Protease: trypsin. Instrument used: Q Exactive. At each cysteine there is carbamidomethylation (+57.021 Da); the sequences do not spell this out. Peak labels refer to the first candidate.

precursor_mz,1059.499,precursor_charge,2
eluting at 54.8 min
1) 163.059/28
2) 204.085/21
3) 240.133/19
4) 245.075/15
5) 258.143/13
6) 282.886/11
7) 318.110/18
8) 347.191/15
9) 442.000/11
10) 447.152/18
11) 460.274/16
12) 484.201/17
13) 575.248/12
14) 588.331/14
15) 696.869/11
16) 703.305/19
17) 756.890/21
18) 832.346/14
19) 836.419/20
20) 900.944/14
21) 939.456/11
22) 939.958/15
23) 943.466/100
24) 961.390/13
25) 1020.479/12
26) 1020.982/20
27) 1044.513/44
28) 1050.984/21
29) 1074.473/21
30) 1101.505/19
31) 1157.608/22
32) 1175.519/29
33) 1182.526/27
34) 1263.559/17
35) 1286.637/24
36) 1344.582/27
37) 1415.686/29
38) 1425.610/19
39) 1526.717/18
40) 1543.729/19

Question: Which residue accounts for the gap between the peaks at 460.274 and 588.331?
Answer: The step is 128.057; glutamine (Q) has residue mass 128.059 and matches it.

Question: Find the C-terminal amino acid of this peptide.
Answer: K (lysine).

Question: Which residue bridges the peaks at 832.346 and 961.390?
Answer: A difference of 129.044 is observed; it matches glutamate (E), residue mass 129.043.

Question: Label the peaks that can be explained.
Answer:
y3+ +AEK 347.191
y4+ +L 460.274
y5+ +Q 588.331
y8+ +PEE 943.466
y9+ +T 1044.513
y10+ +L 1157.608
y11+ +E 1286.637
y12+ +E 1415.686
y13+ +Q 1543.729
y14++ +K 836.419
y15++ +E 900.944
b3+ +AMD 318.110
b4+ +E 447.152
b5+ +K 575.248
b6+ +Q 703.305
b7+ +E 832.346
b8+ +E 961.390
b9+ +L 1074.473
b10+ +T 1175.519
y2-H2O+ 258.143
y13-NH3+ 1526.717
precursor-NH3++ 1050.984
int. DE 245.075
int. PEEQ 484.201

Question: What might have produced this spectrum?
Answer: {"AMDEKQEELTPEEQLAEK": "99%"}

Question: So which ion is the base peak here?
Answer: The ion y8+ gives the peak at m/z 943.466; it corresponds to the last 8 residues (PEEQLAEK), charge 1+.

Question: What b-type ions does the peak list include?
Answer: b3, b4, b5, b6, b7, b8, b9 and b10.